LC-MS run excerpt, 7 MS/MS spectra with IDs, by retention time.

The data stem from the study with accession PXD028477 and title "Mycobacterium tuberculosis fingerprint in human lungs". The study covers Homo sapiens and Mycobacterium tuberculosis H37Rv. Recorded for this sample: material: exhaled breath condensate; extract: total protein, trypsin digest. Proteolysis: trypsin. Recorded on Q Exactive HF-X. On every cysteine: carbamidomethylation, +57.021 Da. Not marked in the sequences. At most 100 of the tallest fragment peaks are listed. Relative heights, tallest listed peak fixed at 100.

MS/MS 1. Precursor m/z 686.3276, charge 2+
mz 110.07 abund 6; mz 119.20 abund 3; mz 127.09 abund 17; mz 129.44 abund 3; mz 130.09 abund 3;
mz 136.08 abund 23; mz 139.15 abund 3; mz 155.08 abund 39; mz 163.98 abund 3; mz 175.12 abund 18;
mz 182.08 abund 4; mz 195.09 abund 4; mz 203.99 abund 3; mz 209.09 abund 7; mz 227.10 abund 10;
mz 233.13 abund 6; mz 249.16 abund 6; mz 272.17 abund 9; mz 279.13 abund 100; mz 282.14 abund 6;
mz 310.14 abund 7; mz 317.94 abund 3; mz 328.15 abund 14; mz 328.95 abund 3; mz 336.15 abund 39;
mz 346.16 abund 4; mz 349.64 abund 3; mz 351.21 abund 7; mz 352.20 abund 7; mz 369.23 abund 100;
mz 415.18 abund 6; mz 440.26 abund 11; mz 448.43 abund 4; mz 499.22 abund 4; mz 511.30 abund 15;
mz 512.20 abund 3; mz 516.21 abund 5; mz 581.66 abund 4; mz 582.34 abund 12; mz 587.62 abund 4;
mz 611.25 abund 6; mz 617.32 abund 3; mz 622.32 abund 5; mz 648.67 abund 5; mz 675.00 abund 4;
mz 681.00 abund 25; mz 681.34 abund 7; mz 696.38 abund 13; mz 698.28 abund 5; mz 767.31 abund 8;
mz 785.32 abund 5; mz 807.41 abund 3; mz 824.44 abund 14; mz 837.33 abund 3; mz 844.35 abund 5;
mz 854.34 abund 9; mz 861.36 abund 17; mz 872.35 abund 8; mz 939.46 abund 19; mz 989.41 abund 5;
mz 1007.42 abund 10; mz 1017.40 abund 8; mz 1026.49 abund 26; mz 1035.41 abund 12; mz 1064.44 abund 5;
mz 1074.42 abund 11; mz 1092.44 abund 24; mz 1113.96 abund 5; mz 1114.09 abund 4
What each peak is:
  175.12 y(1)
  227.10 b(2)-H2O
  272.17 y(2)
  328.15 b(3)-H2O
  346.16 b(3)
  351.21 y(3)-H2O
  352.20 y(3)-NH3
  369.23 y(3)
  415.18 b(4)-H2O
  440.26 y(4)
  511.30 y(5)
  582.34 y(6)
  696.38 y(7)
  807.41 y(8)-NH3
  824.44 y(8)
  861.36 b(8)
  939.46 y(9)
  1026.49 y(10)
ID: (ac)-TTTSDQNAAAPPR
How sure: 0.99

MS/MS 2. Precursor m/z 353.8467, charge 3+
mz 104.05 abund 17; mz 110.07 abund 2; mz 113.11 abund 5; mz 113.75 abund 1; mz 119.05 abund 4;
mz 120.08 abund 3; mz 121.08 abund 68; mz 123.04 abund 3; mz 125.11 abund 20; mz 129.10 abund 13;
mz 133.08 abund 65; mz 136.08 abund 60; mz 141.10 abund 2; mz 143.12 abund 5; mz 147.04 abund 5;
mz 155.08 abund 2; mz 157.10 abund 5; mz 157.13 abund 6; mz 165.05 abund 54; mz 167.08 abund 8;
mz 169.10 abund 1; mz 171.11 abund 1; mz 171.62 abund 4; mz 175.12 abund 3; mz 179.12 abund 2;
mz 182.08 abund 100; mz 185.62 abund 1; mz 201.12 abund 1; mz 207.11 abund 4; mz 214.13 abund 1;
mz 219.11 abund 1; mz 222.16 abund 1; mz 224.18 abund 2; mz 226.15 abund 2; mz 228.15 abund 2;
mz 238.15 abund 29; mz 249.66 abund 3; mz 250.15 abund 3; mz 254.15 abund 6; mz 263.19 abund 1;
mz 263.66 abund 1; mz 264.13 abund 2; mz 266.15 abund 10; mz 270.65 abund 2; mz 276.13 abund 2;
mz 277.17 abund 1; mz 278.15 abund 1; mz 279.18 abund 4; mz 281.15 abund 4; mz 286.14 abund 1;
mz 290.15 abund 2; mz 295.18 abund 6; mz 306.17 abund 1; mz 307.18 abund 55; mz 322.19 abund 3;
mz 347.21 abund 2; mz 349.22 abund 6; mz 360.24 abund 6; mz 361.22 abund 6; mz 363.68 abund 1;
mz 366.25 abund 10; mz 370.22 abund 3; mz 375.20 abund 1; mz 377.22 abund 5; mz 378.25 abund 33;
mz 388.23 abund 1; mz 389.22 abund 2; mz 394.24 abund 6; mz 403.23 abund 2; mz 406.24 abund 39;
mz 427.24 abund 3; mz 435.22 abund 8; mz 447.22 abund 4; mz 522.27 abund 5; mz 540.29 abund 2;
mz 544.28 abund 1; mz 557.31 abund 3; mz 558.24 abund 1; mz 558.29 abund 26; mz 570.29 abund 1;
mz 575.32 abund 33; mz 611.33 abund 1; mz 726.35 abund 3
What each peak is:
  110.07 imm. H
  136.08 imm. Y
  175.12 y(1)
  270.65 y(4)++
  290.15 y(2)
  306.17 y(5)++
  363.68 y(6)++
  403.23 y(3)
  540.29 y(4)
  611.33 y(5)
  726.35 y(6)
ID: YGIDAHIDR
How sure: 0.90

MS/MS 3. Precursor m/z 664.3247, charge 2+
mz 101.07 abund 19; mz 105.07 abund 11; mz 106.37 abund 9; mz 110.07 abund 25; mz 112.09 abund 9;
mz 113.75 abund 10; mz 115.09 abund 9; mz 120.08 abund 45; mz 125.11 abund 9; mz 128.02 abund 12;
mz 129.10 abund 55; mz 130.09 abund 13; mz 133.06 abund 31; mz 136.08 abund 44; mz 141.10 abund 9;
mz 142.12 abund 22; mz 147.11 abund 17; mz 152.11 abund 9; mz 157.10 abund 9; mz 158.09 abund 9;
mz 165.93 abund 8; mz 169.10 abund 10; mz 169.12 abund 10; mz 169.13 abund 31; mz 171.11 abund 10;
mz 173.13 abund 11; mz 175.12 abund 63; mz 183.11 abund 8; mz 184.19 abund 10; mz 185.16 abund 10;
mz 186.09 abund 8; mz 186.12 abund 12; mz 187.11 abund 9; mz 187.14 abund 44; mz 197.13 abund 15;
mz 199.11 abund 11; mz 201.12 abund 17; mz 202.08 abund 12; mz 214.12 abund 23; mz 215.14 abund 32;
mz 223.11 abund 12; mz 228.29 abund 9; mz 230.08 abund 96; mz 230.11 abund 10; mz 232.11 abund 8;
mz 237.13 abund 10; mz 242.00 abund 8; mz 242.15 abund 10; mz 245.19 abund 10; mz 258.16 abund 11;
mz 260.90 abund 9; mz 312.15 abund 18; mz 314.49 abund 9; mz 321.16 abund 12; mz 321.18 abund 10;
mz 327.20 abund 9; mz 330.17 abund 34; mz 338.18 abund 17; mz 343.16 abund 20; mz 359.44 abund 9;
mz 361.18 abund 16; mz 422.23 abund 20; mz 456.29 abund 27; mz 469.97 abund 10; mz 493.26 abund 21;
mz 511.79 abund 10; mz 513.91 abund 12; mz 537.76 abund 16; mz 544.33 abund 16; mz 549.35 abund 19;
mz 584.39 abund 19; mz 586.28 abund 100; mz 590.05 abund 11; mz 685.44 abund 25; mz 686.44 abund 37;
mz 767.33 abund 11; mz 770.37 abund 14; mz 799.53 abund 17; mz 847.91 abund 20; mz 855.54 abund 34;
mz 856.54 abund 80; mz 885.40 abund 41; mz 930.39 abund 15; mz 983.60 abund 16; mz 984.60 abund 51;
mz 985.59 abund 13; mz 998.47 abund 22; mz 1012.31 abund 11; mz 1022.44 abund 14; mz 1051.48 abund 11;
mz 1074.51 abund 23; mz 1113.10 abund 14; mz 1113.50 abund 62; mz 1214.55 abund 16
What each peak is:
  129.10 y(1)-H2O
  130.09 y(1)-NH3
  136.08 imm. Y
  147.11 y(1)
  187.14 a(2)
  197.13 b(2)-H2O
  215.14 b(2)
  312.15 b(3)-H2O
  321.18 y(3)
  330.17 b(3)
  343.16 internal-IDN
  422.23 y(4)
  493.26 y(5)
  770.37 y(7)
  885.40 y(8)
  998.47 y(9)
  1113.50 y(10)
  1214.55 y(11)
ID: LTDIDNYATSSK
How sure: 0.99

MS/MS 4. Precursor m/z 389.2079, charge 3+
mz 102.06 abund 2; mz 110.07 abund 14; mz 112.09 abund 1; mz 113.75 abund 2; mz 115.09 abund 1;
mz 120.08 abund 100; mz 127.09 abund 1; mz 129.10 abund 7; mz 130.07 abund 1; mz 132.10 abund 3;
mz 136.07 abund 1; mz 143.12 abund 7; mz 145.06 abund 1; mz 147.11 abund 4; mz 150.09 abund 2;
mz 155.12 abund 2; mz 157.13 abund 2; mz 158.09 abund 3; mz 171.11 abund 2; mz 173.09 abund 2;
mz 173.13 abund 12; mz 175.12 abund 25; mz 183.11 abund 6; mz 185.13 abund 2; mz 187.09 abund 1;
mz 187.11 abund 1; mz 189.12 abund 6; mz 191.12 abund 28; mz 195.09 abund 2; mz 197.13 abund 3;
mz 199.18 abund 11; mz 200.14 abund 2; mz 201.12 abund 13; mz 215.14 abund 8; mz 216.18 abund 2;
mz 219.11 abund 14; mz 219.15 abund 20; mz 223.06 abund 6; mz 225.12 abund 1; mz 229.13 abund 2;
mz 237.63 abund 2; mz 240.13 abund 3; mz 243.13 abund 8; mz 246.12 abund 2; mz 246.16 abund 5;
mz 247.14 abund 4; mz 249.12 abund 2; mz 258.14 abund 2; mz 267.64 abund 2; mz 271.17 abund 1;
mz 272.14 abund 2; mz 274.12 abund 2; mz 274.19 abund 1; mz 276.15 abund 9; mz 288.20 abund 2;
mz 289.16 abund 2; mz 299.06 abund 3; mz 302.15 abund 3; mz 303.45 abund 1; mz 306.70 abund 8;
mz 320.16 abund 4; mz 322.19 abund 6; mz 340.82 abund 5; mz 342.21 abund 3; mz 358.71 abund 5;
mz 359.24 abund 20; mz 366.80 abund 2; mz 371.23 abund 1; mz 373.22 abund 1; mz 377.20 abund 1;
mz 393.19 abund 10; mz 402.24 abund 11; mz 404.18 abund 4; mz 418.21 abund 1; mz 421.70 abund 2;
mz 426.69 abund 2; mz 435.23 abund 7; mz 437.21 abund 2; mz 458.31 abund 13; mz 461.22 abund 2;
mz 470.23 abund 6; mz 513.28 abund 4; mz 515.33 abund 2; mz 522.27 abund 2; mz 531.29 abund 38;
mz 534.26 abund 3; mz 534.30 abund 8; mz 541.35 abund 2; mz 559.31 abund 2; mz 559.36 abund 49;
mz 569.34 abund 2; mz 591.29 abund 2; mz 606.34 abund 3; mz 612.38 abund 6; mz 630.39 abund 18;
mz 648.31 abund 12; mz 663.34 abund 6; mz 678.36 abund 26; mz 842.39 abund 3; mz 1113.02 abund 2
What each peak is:
  110.07 imm. H
  112.09 imm. R-NH3
  158.09 y(1)-NH3
  175.12 y(1)
  199.18 a(2)
  267.64 y(4)++
  272.14 y(2)-H2O
  373.22 b(8)++
  393.19 y(7)++
  421.70 y(8)++
  461.22 y(9)-H2O++
  470.23 y(9)++
  534.26 y(4)
  591.29 y(5)
  648.31 y(6)
  842.39 y(8)
ID: LLPGHGGLMDR
How sure: 0.90

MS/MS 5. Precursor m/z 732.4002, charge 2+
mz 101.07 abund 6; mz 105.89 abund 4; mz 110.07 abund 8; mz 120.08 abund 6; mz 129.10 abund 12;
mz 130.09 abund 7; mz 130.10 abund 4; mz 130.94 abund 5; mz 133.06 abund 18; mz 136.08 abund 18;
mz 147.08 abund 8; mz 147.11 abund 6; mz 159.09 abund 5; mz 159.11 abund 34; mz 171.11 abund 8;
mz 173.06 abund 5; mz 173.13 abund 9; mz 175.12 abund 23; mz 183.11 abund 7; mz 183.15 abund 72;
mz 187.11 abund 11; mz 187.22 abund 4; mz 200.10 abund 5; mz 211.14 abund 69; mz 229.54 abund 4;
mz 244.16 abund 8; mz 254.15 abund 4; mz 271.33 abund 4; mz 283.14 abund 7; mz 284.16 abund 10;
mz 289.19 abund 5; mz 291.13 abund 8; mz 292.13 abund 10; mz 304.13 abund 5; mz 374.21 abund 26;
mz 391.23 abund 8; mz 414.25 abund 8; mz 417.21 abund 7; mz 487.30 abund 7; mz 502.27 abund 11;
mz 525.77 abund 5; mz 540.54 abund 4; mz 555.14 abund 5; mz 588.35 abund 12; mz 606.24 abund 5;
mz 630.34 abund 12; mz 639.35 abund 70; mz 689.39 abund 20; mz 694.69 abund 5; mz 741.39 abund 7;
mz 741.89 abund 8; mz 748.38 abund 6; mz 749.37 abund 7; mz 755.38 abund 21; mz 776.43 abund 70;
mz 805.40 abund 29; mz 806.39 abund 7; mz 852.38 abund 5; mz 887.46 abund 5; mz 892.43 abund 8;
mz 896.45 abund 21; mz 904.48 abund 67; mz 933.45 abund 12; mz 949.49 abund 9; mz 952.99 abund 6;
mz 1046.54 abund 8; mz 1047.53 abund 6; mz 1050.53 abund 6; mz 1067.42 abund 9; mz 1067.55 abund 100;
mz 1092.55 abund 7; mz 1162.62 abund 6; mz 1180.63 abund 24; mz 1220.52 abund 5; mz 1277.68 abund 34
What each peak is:
  101.07 imm. Q
  136.08 imm. Y
  159.11 a(2)
  175.12 y(1)
  183.15 internal-PL-CO
  187.11 b(2)
  200.10 internal-AQ
  211.14 internal-PL
  284.16 b(3)
  292.13 internal-YQ
  374.21 internal-PLY
  487.30 y(4)
  502.27 internal-PLYQ
  525.77 y(9)-NH3++
  588.35 y(5)
  630.34 y(11)-H2O++
  639.35 y(11)++
  689.39 y(6)
  776.43 y(7)
  887.46 y(8)-NH3
  904.48 y(8)
  1050.53 y(9)-NH3
  1067.55 y(9)
  1162.62 y(10)-H2O
  1180.63 y(10)
  1277.68 y(11)
ID: SVPLYQSTTAQIR
How sure: 0.99

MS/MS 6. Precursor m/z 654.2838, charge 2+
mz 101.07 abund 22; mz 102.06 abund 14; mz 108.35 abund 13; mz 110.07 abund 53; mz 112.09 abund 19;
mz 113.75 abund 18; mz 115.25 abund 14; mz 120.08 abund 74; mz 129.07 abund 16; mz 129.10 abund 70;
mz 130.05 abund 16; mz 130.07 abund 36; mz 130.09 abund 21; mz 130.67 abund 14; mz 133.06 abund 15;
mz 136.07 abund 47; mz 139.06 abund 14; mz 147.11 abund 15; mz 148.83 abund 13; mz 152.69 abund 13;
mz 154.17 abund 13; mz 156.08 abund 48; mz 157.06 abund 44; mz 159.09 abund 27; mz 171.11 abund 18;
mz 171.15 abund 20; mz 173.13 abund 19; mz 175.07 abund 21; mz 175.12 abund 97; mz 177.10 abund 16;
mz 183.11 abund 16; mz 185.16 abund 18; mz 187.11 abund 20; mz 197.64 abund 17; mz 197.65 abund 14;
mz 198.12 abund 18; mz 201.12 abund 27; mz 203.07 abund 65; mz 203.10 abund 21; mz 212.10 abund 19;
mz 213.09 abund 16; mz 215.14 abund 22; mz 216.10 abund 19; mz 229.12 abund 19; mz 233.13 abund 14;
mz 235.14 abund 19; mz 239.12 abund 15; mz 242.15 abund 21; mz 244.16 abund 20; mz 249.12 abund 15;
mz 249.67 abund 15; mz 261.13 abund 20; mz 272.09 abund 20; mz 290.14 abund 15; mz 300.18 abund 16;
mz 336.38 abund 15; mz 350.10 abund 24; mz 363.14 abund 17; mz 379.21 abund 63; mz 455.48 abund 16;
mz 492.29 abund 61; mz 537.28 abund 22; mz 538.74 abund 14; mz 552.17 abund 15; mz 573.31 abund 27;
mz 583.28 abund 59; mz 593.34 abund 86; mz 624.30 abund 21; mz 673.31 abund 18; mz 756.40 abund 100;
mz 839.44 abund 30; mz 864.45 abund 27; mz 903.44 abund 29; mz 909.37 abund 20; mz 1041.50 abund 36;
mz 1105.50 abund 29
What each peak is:
  112.09 imm. R-NH3
  120.08 imm. F
  136.07 imm. Y
  175.07 a(2)
  175.12 y(1)
  203.07 b(2)
  272.09 b(3)-H2O
  350.10 internal-SDM(ox)
  379.21 y(3)
  492.29 y(4)
  593.34 y(5)
  756.40 y(6)
  839.44 y(7)-CH4SO
  903.44 y(7)
  1041.50 y(9)-CH4SO
  1105.50 y(9)
ID: SDSDM(ox)YTLGFR
How sure: 0.99

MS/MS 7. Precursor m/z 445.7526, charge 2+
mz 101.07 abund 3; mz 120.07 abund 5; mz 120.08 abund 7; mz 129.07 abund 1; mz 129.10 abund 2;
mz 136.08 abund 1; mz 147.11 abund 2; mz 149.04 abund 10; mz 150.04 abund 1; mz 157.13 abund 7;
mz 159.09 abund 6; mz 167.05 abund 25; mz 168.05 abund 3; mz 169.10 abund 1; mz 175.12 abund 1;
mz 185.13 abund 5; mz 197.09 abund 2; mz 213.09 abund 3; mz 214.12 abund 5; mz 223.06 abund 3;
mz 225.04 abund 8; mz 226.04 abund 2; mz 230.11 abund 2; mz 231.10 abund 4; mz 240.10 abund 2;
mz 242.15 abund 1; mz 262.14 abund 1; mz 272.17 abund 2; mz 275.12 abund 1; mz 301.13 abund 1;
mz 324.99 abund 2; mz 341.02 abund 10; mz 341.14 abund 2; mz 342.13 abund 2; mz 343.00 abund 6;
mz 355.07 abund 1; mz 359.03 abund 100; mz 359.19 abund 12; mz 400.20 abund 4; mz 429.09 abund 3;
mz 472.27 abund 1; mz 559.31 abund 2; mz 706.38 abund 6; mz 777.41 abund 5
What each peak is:
  120.08 imm. F
  129.10 y(1)-H2O
  147.11 y(1)
  157.13 a(2)
  185.13 b(2)
  262.14 y(2)
  359.19 y(3)
  472.27 y(4)
  559.31 y(5)
  706.38 y(6)
  777.41 y(7)
ID: IAFSLPDK
How sure: 0.99